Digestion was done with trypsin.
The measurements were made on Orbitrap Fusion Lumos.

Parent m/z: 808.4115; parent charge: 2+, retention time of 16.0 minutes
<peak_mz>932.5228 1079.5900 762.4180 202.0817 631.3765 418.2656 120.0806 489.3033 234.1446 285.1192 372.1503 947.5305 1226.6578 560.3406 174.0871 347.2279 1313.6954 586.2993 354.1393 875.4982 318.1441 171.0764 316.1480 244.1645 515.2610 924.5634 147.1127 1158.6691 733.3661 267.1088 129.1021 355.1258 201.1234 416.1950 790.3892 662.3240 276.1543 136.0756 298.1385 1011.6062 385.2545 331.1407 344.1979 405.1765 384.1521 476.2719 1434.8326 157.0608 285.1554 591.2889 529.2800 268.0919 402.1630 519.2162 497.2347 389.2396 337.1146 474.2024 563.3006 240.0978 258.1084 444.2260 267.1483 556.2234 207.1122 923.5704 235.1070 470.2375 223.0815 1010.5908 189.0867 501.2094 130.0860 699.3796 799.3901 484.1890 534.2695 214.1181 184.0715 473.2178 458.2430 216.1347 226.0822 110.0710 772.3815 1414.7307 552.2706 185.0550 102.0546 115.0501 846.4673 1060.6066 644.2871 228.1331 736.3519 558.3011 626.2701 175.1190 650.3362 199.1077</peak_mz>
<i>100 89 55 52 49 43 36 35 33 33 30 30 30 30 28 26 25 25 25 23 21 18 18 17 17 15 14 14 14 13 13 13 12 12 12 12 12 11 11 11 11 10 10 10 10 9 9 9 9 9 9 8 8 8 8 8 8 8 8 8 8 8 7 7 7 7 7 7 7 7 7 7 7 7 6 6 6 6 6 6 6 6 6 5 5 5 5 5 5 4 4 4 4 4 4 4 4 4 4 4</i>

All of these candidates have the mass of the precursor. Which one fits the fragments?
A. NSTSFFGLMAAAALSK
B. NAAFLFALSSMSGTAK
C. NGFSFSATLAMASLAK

A fits best.

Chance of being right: 0.99
Identified fragments: {"932.5228": "y10", "1079.5900": "y11", "762.4180": "y8", "202.0817": "b2", "631.3765": "y7", "418.2656": "y4", "120.0806": "imm. F", "489.3033": "y5", "234.1446": "y2", "285.1192": "b3-H2O", "372.1503": "b4-H2O", "1226.6578": "y12", "560.3406": "y6", "174.0871": "a2", "347.2279": "y3", "1313.6954": "y13", "875.4982": "y9", "171.0764": "int. ST-H2O", "147.1127": "y1", "129.1021": "y1-H2O", "201.1234": "int. LS", "285.1554": "int. AAAA", "519.2162": "b5-H2O", "207.1122": "int. SF-CO", "235.1070": "int. SF", "189.0867": "int. ST", "130.0860": "y1-NH3", "214.1181": "int. AAA", "184.0715": "b2-H2O", "216.1347": "y2-H2O", "1414.7307": "y14", "185.0550": "b2-NH3"}